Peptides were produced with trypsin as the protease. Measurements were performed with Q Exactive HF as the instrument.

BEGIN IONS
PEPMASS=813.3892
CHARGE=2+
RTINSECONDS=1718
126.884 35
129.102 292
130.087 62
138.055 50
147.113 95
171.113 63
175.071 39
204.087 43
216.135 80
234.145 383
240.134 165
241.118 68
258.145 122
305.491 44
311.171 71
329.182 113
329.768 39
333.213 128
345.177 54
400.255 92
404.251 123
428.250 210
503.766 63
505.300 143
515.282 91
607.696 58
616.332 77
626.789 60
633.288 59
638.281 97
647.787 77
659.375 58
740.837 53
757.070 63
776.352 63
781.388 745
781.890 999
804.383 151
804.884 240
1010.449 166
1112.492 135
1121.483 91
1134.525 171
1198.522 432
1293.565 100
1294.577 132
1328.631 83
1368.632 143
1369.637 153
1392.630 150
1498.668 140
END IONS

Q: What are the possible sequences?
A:
1. KEAVSTGDDM(ox)ATAVSK: 99%

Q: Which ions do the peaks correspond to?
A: y1-H2O 129.102, y1-NH3 130.087, y1 147.113, int AV 171.113, y2-H2O 216.135, y2 234.145, b2-H2O 240.134, b2-NH3 241.118, b2 258.145, b3-H2O 311.171, b3 329.182, y3 333.213, int VSTG 345.177, a4 400.255, y4 404.251, b4 428.250, y5 505.300, b5 515.282, b6 616.332, b13-H2O++ 638.281, y7-CH4SO 659.375, precursor-CH4SO++ 781.388, precursor-CH4SO++ isotope 781.890, precursor-H2O++ 804.383, precursor-H2O++ isotope 804.884, y10 1010.449, b11 1121.483, y12-CH4SO 1134.525, y12 1198.522, b13 1293.565, b13 isotope 1294.577, b14-CH4SO 1328.631, y14 1368.632, y14 isotope 1369.637, b14 1392.630

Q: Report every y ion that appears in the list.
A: y1, y2, y3, y4, y5, y10, y12 and y14.

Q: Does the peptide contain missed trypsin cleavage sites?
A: Cleavage was missed after K1, for a total of 1.